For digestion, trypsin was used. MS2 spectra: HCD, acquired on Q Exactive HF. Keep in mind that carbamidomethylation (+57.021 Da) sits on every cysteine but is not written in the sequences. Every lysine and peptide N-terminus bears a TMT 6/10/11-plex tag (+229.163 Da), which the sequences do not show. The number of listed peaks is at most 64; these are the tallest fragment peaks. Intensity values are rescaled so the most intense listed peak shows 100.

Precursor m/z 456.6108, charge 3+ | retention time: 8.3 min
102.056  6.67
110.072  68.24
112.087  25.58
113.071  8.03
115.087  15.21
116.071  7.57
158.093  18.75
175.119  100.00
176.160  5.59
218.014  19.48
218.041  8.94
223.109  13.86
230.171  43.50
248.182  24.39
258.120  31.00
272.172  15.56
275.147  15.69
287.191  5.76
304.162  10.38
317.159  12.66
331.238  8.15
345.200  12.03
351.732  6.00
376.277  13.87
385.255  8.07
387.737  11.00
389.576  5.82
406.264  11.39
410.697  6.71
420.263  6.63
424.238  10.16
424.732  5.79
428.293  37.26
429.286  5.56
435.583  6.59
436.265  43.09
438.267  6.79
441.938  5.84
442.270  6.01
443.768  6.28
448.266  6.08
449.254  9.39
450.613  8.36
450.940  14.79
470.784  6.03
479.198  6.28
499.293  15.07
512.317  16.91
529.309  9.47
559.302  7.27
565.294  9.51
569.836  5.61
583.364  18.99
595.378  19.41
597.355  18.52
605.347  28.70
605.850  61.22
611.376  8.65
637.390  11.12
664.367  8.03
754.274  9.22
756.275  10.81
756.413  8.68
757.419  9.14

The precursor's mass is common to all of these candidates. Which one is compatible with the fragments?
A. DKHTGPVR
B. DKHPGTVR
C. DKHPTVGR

Option A, DKHTGPVR. The counts of b and y ions that match are 9 for A, 7 for B and 7 for C.

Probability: 0.99
Peak assignments:
110.072,Imm-H
112.087,Imm-R-NH3
158.093,y1-NH3
175.119,y1
230.171,cleaved tag
345.200,b1
351.732,b2++
420.263,b3++
450.613,prec-H2O+++
450.940,prec-NH3+++
470.784,b4++
499.293,b5++
512.317,y7++
529.309,y5
597.355,b7++